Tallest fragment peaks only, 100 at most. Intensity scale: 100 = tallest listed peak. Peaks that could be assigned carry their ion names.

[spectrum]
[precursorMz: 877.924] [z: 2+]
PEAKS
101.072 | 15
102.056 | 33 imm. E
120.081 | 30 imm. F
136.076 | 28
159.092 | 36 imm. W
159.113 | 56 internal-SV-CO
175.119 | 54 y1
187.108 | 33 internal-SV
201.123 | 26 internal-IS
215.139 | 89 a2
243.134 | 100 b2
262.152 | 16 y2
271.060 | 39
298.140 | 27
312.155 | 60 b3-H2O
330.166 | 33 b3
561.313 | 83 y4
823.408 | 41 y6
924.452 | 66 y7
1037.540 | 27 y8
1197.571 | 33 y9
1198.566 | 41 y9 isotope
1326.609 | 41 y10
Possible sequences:
* LESVEC(cam)LTFDWISR | secure, 99%
Molecular formula: C78H119N19O25S; Monoisotopic mass: 1753.8345 Da; Bond coverage: 10 of 13; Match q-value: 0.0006; Measured neutral mass: 1753.833 Da

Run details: The sample originates from Rattus norvegicus. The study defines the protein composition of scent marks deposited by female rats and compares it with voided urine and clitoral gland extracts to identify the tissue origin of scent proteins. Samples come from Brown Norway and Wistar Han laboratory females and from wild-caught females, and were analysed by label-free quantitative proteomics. Sample details: method: nanoLC-MS/MS, data-dependent acquisition, label-free. Peptides were generated by digestion with trypsin.